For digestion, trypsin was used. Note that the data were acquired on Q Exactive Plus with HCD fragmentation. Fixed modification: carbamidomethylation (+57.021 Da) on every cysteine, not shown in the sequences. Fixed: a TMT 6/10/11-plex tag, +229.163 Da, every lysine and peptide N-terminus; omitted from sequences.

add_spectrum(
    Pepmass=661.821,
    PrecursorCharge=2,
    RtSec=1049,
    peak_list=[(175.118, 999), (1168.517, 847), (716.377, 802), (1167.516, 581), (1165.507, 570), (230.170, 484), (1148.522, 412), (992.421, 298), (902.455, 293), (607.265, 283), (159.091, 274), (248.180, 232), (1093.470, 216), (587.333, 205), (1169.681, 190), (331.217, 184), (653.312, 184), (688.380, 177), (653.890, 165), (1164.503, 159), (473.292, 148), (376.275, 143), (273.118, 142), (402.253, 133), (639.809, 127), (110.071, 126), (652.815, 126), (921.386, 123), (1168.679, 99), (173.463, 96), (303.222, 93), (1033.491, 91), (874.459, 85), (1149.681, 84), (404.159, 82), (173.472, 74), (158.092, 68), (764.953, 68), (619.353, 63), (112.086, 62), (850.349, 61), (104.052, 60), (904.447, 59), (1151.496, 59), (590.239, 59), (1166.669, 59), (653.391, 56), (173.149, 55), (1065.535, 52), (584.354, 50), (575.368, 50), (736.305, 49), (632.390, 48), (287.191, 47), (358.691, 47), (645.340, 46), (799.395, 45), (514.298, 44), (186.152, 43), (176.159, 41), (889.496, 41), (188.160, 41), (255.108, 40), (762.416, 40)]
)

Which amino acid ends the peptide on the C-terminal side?
R, that is, arginine.

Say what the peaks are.
175.118 y1 +R
607.265 y4 +WMD
736.305 y5 +E
850.349 y6 +N
921.386 y7 +A
992.421 y8 +A
331.217 b1 +T
402.253 b2 +A
473.292 b3 +A
587.333 b4 +N
716.377 b5 +E
902.455 b6 +W
1033.491 b7 +M
1148.522 b8 +D
158.092 y1-NH3
273.118 y2-NH3
404.159 y3-NH3
590.239 y4-NH3
303.222 a1
688.380 a5
874.459 a6
652.815 p-H2O++
653.312 p-NH3++
104.052 Imm-M
112.086 Imm-R-NH3
159.091 Imm-W
230.170 intact tag

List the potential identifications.
TAANEWMDR [99%]

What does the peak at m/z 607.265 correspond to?
m/z 607.265: y4, the last 4 residues (WMDR), charge 1+.

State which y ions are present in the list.
y1, y4, y5, y6, y7 and y8.

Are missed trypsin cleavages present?
No missed cleavages.

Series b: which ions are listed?
b1, b2, b3, b4, b5, b6, b7 and b8.